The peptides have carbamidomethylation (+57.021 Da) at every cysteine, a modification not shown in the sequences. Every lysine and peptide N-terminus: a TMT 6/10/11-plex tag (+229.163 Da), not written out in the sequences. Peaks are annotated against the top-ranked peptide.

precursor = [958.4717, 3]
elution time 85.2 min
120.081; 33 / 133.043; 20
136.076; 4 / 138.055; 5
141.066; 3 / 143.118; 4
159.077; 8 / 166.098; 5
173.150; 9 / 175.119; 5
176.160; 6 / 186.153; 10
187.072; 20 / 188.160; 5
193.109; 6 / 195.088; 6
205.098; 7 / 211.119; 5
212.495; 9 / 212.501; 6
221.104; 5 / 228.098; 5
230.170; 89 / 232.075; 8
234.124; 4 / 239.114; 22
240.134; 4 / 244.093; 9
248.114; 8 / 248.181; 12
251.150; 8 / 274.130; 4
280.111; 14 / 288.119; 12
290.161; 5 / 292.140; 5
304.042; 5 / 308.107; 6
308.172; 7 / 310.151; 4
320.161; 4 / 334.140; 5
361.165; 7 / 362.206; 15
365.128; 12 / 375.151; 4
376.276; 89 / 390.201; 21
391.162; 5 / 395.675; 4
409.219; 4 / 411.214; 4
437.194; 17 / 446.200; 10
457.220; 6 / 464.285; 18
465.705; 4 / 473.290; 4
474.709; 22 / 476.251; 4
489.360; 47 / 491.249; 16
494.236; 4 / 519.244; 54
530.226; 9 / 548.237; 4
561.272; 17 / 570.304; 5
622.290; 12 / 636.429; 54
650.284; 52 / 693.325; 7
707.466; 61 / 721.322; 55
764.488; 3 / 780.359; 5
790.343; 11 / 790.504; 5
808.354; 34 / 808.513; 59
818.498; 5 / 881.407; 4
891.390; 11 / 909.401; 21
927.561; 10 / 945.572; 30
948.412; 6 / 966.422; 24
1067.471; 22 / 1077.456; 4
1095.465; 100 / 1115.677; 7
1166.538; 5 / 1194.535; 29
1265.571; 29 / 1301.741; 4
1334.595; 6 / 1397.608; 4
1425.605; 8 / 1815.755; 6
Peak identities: {"y1 +K": 376.276, "y2 +L": 489.360, "y3 +F": 636.429, "y4 +A": 707.466, "y5 +T": 808.513, "y6 +H": 945.572, "y6²⁺": 473.290, "y8 +GI": 1115.677, "y10 +GE": 1301.741, "b1 +C": 390.201, "b2 +E": 519.244, "b3 +M": 650.284, "b4 +A": 721.322, "b5 +S": 808.354, "b6 +T": 909.401, "b7 +G": 966.422, "b8 +E": 1095.465, "b9 +V": 1194.535, "b10 +A": 1265.571, "b11 +C": 1425.605, "b15": 1815.755, "y5-H2O": 790.504, "y6-H2O": 927.561, "y6-H2O²⁺": 464.285, "b5-H2O": 790.343, "b6-H2O": 891.390, "b7-H2O": 948.412, "b8-H2O": 1077.456, "a1": 362.206, "a2": 491.249, "a3": 622.290, "a4": 693.325, "a5": 780.359, "a6": 881.407, "a8": 1067.471, "a9": 1166.538, "a11": 1397.608, "AS-H2O internal": 141.066, "AS internal": 159.077, "GE internal": 187.072, "FG internal": 205.098, "HT-CO internal": 211.119, "HT-H2O internal": 221.104, "AC internal": 232.075, "HT internal": 239.114, "GEG internal": 244.093, "IH internal": 251.150, "CF-CO internal": 280.111, "TGE internal": 288.119, "HTA-H2O internal": 292.140, "CF internal": 308.107, "GIH internal": 308.172, "HTA internal": 310.151, "TAF internal": 320.161, "FGE internal": 334.140, "CFG internal": 365.128, "STGE internal": 375.151, "MAST internal": 391.162, "GIHT internal": 409.219, "HTAF internal": 457.220, "Imm-F": 120.081, "Imm-C(cam)": 133.043, "cleaved tag": 230.170}
Potential peptides:
* CEMASTGEVACFGEGIHTAFLK, very high, 99%
Chemical formula: C119[13C]8H199N29[15N]2O38S3; Mass error: -1.1 ppm; Explained intensity: 83%; Bond coverage: 20 of 21; From protein: Carbamoyl-phosphate synthase [ammonia], mitochondrial (Cps1, Q8C196); Position in protein: 1327-1348; Stretches of unproven order: G13-E14

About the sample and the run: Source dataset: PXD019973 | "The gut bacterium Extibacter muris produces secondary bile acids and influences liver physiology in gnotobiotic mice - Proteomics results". The sample is from Mus musculus. Cleaved with trypsin. The instrument was Q Exactive HF.